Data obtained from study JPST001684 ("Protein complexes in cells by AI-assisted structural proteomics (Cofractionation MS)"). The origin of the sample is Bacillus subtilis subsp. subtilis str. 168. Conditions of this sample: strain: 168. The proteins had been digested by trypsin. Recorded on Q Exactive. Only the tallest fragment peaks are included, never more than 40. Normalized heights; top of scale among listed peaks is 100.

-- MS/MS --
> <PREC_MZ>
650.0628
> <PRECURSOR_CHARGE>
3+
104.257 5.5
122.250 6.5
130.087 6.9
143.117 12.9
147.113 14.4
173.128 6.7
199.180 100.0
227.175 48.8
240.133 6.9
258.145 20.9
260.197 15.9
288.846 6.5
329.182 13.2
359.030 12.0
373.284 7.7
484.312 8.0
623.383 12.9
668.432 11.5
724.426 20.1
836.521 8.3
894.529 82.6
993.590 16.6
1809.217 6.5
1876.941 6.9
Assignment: LLLSGLAVSTVGITSYLLK
ID confidence: very strong, 99%
Mods: none; Chemical formula: C91H158N20O26; Theoretical neutral mass: 1947.1656 Da; Error: +0.5 ppm; Intensity explained: 86%; Cleavages seen: 10 of 18; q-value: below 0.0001; Protein: Uncharacterized protein YbyB (ybyB, O31441); Residues: 5-23; Species: Bacillus subtilis; Precursor neutral mass: 1947.167 Da; Residues whose order the peaks leave open: L3-G5, L6-A7, V8-T10, G12-I13, S15-Y16
Ion assignments:
147.113,y1
260.197,y2
373.284,y3
623.383,y5
724.426,y6
894.529,y8
993.590,y9
227.175,b2
484.312,b5
668.432,b7
130.087,y1-NH3
836.521,b9-H2O
199.180,a2
240.133,internal LSG-H2O
258.145,internal LSG
329.182,internal SGLA